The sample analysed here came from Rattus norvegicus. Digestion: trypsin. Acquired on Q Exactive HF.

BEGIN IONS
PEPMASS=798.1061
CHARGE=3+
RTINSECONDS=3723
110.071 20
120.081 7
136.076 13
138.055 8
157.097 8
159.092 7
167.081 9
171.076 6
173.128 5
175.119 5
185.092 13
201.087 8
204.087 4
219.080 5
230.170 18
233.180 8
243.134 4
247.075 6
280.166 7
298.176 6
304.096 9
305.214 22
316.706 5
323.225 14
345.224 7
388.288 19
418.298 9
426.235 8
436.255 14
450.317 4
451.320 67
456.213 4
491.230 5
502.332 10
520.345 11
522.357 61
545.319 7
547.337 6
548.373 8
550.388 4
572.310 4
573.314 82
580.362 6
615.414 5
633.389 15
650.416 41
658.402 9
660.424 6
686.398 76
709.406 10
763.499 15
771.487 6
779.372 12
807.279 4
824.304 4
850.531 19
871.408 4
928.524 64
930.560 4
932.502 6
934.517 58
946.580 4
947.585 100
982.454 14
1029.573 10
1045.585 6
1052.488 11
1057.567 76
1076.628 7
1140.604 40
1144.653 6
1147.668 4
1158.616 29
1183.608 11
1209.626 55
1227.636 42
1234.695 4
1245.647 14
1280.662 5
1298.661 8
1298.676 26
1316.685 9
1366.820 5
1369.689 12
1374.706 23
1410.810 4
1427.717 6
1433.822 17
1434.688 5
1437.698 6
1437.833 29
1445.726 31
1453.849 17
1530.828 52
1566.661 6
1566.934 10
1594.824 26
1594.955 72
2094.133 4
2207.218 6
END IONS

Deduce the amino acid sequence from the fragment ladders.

The neutral mass calculated from the precursor m/z 798.1061 and charge 3+ is 2391.296 Da.

y series, C-terminal residue first, counted from water plus a proton (19.018):
y1 451.320: +432.302 = K(+304.21)
y2 522.357: +71.037 = A
y3 650.416: +128.059 = Q
y4 763.499: +113.083 = L/I
y5 850.531: +87.032 = S
y6 947.585: +97.054 = P
y7 1076.628: +129.043 = E
y8 1147.668: +71.040 = A
y9 1234.695: +87.027 = S
From the last y ion up to MH+: 1157.61 = a gap, not read here

Here is the b series, read from the N-terminus and starting from a proton (1.007):
b1 436.255: +435.248 = M with the terminal +304.21
b2 573.314: +137.059 = H
b3 686.398: +113.084 = L/I
b5 928.524: +242.126 = possibly E + L/I (order not shown)
b6 1057.567: +129.043 = E
b7 1158.616: +101.049 = T
b8 1245.647: +87.031 = S
b9 1316.685: +71.038 = A
b10 1445.726: +129.041 = E

Combined: (+304.21)-MHL[242.126 Da]ETSAEPSLQAK(+304.21). These steps give only the mass of each gap. I and L are not distinguished.

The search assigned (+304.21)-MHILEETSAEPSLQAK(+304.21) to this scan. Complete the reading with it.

LE accounts for the 242.126 gap (calc. 242.127).
Peptide mass: 2391.296 Da (calculated).

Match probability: 0.99
Interpreted peaks: 110.071 is immonium H; 157.097 is int PS-CO; 167.081 is int PS-H2O; 185.092 is int PS; 201.087 is int AE; 243.134 is int LE; 280.166 is int PSL-H2O; 298.176 is int PSL; 305.214 is tag ion; 426.235 is int PSLQ; 436.255 is b1; 451.320 is y1; 522.357 is y2; 545.319 is a2; 573.314 is b2; 633.389 is y3-NH3; 650.416 is y3; 658.402 is a3; 686.398 is b3; 763.499 is y4; 850.531 is y5; 928.524 is b5; 930.560 is y6-NH3; 947.585 is y6; 1029.573 is a6; 1057.567 is b6; 1076.628 is y7; 1140.604 is b7-H2O; 1147.668 is y8; 1158.616 is b7; 1227.636 is b8-H2O; 1234.695 is y9; 1245.647 is b8; 1298.676 is b9-H2O; 1316.685 is b9; 1427.717 is b10-H2O; 1445.726 is b10